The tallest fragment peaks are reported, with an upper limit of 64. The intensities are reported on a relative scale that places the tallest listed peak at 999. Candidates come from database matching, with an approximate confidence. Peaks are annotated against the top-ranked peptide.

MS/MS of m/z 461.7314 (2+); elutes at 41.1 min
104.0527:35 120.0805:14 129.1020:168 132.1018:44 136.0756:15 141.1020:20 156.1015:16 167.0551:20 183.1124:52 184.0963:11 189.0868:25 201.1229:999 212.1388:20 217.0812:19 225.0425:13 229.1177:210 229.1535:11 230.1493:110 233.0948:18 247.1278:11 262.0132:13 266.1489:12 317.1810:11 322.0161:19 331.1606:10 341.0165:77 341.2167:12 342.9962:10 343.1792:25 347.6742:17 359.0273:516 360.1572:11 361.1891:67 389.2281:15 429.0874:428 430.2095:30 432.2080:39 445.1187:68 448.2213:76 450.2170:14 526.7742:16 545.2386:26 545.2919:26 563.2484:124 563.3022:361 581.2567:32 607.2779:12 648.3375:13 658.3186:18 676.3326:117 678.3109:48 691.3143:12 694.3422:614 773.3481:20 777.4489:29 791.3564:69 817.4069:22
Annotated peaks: 104.0527: imm. M, 132.1018: y1, 201.1229: a2, 212.1388: TK-H2O internal, 229.1177: b2, 230.1493: TK internal, 233.0948: MT internal, 247.1278: y2, 317.1810: TKS internal, 331.1606: KSD internal, 343.1792: MTK-H2O internal, 347.6742: y6²⁺, 360.1572: b3, 361.1891: MTK internal, 432.2080: TKSD internal, 448.2213: MTKS internal, 545.2919: y5-H2O, 563.3022: y5, 648.3375: a6, 658.3186: b6-H2O, 676.3326: b6, 694.3422: y6, 773.3481: b7-H2O, 791.3564: b7
Best candidate: DLMTKSDI
Estimated probability: 90%
Alternatives: -
PTMs: none | Precursor error: +0.6 ppm | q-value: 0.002 | Taxon: Homo sapiens | Neutral mass: 921.448 Da | Stretches of unproven order: D1-L2, T4-S6

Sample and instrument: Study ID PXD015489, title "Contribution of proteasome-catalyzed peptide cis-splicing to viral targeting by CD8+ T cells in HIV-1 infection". This one is from Homo sapiens. Sample conditions: strain: C8166; material: T cell line cells; treatment: HIV-1 IIIB infection; extract: HLA class I-bound peptides (W6/32 immunoprecipitation). The analysis was done without digesting the sample with a protease. Source instrument: Orbitrap Fusion Lumos.